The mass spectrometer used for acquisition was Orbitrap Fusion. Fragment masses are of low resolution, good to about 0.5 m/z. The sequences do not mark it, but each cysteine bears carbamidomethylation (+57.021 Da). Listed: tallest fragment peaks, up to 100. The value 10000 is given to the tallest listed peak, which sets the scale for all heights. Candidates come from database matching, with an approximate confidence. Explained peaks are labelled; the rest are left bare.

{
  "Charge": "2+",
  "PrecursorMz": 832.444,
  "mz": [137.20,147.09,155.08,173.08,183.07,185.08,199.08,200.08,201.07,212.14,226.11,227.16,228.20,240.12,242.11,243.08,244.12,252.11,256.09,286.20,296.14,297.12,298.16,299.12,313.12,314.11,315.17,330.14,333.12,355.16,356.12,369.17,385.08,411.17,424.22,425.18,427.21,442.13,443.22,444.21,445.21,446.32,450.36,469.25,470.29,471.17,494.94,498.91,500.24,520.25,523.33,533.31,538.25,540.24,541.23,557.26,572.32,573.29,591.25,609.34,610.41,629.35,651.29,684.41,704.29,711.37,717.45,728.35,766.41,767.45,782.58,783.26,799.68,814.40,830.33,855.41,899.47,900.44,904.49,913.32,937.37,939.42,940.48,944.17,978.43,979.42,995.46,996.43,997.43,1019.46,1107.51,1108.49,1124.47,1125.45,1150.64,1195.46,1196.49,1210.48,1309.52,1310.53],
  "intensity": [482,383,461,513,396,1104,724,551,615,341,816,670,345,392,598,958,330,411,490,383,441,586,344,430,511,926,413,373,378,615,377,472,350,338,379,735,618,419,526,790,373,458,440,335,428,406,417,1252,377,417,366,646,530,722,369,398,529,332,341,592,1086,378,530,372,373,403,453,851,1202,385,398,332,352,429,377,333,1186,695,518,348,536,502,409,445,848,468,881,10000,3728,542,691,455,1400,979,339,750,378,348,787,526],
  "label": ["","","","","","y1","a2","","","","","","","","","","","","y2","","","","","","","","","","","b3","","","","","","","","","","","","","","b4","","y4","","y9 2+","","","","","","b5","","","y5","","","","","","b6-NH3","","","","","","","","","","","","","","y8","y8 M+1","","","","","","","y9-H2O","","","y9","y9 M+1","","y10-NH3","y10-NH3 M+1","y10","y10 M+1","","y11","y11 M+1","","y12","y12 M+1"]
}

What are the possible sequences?
1) LLQNAQPPMVTNTAR(+10) (0.99)

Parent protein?
Fidgetin-like protein 1 (FIGNL1, Q6PIW4), residues 184 to 198.